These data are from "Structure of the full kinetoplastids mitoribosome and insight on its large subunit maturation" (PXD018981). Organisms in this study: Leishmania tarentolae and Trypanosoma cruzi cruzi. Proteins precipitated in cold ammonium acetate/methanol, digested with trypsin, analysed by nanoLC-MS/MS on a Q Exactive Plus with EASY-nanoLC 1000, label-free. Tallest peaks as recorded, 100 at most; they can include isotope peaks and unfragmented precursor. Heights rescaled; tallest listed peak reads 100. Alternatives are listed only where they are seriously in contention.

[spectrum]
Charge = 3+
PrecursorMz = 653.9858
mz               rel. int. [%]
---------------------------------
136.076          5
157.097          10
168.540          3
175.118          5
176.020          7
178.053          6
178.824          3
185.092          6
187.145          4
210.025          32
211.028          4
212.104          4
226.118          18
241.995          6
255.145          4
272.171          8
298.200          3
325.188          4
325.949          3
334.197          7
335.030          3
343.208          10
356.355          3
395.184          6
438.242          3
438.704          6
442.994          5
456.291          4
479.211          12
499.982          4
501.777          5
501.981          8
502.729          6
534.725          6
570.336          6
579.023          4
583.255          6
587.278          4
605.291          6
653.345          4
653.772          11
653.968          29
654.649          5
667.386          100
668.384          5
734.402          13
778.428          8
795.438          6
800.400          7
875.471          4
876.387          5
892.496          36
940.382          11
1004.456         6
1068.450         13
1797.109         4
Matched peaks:
136.076 immonium Y
157.097 a2
175.118 y1
185.092 b2
212.104 internal-PN
226.118 internal-QP
255.145 y2-NH3
272.171 y2
325.188 internal-PNL
334.197 y6^2
343.208 y3
438.242 y8-NH3^2
456.291 y4
534.725 b9^2
570.336 y5
583.255 b10^2
587.278 b5-H2O
605.291 b5
667.386 y6
668.384 y6 iso1
795.438 y7
875.471 y8-NH3
876.387 b8-CH4SO
892.496 y8
940.382 b8
1004.456 b9-CH4SO
1068.450 b9
Best match: SPYKEMGM(ox)QPQPNLAPR
Conf.: 50%
Other possibilities: SPYKEM(ox)GMQPQPNLAPR (45%)
Neutral mass: 1958.936 Da